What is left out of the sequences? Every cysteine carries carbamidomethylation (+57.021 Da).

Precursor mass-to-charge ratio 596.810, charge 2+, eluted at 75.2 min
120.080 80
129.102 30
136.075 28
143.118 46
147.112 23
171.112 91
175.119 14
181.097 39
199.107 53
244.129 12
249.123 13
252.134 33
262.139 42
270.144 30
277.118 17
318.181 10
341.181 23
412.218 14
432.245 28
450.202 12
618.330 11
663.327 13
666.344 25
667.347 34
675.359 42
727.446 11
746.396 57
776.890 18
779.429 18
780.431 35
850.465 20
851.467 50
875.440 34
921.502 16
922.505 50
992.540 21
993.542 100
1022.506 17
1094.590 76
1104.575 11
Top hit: GLFEAGMNVVR
Confidence in the match: near certain
Elemental formula: C52H85N15O15S
Theoretical neutral mass: 1191.6070 Da
Share of listed intensity explained: 30%
Neutral mass: 1191.605 Da
Order taken from the database: G1-L2, G6-V10
Ions assigned:
120.080 80 imm F
129.102 30 ?
136.075 28 ?
143.118 46 a2
147.112 23 ?
171.112 91 b2
175.119 14 y1
181.097 39 ?
199.107 53 ?
244.129 12 ?
249.123 13 ?
252.134 33 ?
262.139 42 ?
270.144 30 ?
277.118 17 ?
318.181 10 b3
341.181 23 ?
412.218 14 ?
432.245 28 ?
450.202 12 ?
618.330 11 ?
663.327 13 ?
666.344 25 ?
667.347 34 ?
675.359 42 y6
727.446 11 ?
746.396 57 y7
776.890 18 ?
779.429 18 ?
780.431 35 ?
850.465 20 ?
851.467 50 ?
875.440 34 y8
921.502 16 ?
922.505 50 ?
992.540 21 ?
993.542 100 ?
1022.506 17 y9
1094.590 76 ?
1104.575 11 ?

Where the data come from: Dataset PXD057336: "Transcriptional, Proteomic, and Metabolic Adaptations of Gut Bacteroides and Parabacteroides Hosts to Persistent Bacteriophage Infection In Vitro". The protease here was trypsin. Setup: Orbitrap Exploris 480, HCD.